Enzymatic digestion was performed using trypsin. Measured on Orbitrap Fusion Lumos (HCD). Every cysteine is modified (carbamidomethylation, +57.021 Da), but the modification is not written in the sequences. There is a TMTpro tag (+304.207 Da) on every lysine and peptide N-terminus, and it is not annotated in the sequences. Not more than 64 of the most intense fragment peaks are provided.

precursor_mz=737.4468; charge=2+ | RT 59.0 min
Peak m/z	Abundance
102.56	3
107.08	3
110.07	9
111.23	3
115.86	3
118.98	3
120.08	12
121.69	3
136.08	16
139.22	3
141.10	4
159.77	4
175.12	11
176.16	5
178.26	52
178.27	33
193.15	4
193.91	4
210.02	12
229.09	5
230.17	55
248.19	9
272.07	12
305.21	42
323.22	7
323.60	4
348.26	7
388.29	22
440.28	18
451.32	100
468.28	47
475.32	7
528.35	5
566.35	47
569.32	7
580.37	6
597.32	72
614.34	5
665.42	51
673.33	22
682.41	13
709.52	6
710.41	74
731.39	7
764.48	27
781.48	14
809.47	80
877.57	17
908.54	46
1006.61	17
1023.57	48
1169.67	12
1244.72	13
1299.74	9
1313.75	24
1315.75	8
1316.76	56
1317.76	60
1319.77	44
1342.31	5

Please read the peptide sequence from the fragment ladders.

Charge 2+ and m/z 737.4468 put the neutral mass of the precursor at 1472.879 Da.

The y-ion series, read from the C-terminus, with a start of 19.018 (water plus a proton):
y1 451.32: +432.30 = K(+304.21)
y2 566.35: +115.03 = D
y3 665.42: +99.07 = V
y4 764.48: +99.06 = V
y5 877.57: +113.09 = L/I
y6 1006.61: +129.04 = E
Whole peptide (MH+) minus the last y ion: 467.28 = Y with the terminal +304.21

b ladder, read from the N-terminal end, beginning with a proton (1.007):
b1 468.28: +467.27 = Y with the terminal +304.21
b2 597.32: +129.04 = E
b3 710.41: +113.09 = L/I
b4 809.47: +99.06 = V
b5 908.54: +99.07 = V
b6 1023.57: +115.03 = D
From the last b ion to the whole peptide (MH+ - H2O): 432.31 = K(+304.21)

Record: peptide YELVVDK, matched; mass 1472.874 Da, calculated. Telling L from I takes more than these masses.

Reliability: 99%
Explained peaks: [(451.32, "y1"), (566.35, "y2"), (665.42, "y3"), (764.48, "y4"), (877.57, "y5"), (1006.61, "y6"), (468.28, "b1"), (597.32, "b2"), (710.41, "b3"), (809.47, "b4"), (908.54, "b5"), (1023.57, "b6"), (440.28, "a1"), (569.32, "a2"), (682.41, "a3"), (781.48, "a4"), (136.08, "imm Y"), (305.21, "intact tag")]